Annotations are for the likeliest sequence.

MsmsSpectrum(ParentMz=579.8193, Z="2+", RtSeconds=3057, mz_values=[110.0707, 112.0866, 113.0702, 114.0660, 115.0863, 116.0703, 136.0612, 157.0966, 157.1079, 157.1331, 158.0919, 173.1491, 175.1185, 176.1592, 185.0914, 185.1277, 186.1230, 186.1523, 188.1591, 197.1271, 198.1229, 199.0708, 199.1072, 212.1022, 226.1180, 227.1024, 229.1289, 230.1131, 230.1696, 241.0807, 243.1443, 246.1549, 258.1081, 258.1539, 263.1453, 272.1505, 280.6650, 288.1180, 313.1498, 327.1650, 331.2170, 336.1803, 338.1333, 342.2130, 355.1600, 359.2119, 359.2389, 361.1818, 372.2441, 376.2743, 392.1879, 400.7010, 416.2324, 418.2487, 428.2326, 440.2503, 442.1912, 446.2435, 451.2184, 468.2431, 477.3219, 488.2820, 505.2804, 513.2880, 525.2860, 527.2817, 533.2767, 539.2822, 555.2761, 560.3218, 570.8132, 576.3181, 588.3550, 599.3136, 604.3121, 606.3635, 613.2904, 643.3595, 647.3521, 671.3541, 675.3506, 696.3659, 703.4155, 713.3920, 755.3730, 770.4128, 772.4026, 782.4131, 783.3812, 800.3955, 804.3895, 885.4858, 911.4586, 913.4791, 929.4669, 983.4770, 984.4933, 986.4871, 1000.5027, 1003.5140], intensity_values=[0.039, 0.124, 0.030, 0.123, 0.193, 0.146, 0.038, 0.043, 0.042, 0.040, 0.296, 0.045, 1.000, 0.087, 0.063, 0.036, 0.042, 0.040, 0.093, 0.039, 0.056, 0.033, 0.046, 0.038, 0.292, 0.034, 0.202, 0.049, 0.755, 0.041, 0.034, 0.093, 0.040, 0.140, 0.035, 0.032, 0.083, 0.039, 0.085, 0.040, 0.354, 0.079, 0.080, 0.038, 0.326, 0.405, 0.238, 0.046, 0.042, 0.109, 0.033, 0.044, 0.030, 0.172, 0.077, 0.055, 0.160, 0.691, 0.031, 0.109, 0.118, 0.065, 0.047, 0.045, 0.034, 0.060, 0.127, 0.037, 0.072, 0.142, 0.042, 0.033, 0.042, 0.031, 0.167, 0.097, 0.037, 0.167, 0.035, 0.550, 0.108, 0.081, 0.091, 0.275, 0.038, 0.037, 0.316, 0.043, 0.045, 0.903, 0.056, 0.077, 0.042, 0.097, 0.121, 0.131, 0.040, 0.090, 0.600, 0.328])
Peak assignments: 175.1185 is y1, 800.3955 is b5, 230.1696 is tag ion, 446.2435 is b2, 671.3541 is b4, 359.2119 is b1, 331.2170 is a1, 355.1600 is int PQE, 772.4026 is a5, 158.0919 is y1-NH3, 226.1180 is int PQ, 713.3920 is y6, 359.2389 is y3, 229.1289 is y2-NH3, 418.2487 is a2, 643.3595 is a4, 442.1912 is int SPQE, 112.0866 is R-NH3 immonium, 468.2431 is int PQEI, 913.4791 is b6, 246.1549 is y2, 313.1498 is int SPQ, 696.3659 is y6-NH3, 885.4858 is a6, 428.2326 is b2-H2O, 488.2820 is y4, 185.0914 is int SP, 198.1229 is int PQ-CO, 230.1131 is int QE-CO, 157.0966 is int SP-CO, 782.4131 is y7-H2O, 570.8132 is precursor-H2O^2, 157.1079 is y1-H2O, 157.1331 is int IA-CO, 258.1081 is int QE, 342.2130 is y3-NH3, 539.2822 is int PQEIA, 185.1277 is int IA, 525.2860 is b3-H2O, 599.3136 is y5-NH3
Interpretation: [TMT6plex]-ESPQEIAR
Certainty: confident, 99%
Runners-up: -
Elemental formula: C46[13C]4H84N13[15N]O17
Calculated monoisotopic mass: 1157.6243 Da
Precursor error: -0.3 ppm
Observed mass: 1157.624 Da
Order taken from the database: P3-Q4

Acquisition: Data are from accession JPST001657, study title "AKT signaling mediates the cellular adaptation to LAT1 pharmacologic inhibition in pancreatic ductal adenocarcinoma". Origin (species): Homo sapiens. Sample details: strain: MIA PaCa-2; material: cells. The digest was prepared with trypsin. Measured on Q Exactive.